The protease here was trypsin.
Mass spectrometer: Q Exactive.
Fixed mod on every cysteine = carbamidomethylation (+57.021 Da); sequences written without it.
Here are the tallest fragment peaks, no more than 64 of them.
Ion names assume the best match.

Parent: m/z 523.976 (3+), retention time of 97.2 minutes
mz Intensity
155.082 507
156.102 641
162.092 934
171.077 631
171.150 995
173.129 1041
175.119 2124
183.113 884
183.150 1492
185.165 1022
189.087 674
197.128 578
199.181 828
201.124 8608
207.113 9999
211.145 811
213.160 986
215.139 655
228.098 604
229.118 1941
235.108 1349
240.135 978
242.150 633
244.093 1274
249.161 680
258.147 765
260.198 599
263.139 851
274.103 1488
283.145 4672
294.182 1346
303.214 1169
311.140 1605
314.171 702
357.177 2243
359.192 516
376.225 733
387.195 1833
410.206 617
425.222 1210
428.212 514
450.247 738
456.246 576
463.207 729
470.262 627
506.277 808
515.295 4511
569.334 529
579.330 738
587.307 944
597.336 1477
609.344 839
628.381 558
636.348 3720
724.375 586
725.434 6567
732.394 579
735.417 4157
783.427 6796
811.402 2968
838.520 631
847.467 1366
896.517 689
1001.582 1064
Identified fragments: y(2)+ +RK = 303.214, y(4)+ +PD = 515.295, y(4)++ = 258.147, y(5)+ +L = 628.381, y(6)+ +P = 725.434, y(7)+ +I = 838.520, y(8)+ +Y = 1001.582, b(2)+ +LD = 229.118, b(3)+ +Q = 357.177, b(4)+ +L = 470.262, b(5)+ +V = 569.334, b(6)+ +Y = 732.394, a(2)+ = 201.124, internal LVY = 376.225, internal DQLV = 456.246, internal PLPDR = 579.330
Best candidate: LDQLVYIPLPDRK
Certainty: high
Mods: none
Formula: C73H120N18O20
Calculated monoisotopic mass: 1568.8926 Da
Measured neutral mass: 1568.906 Da
Order taken from the database: L1-D2, P10-D11, R12-K13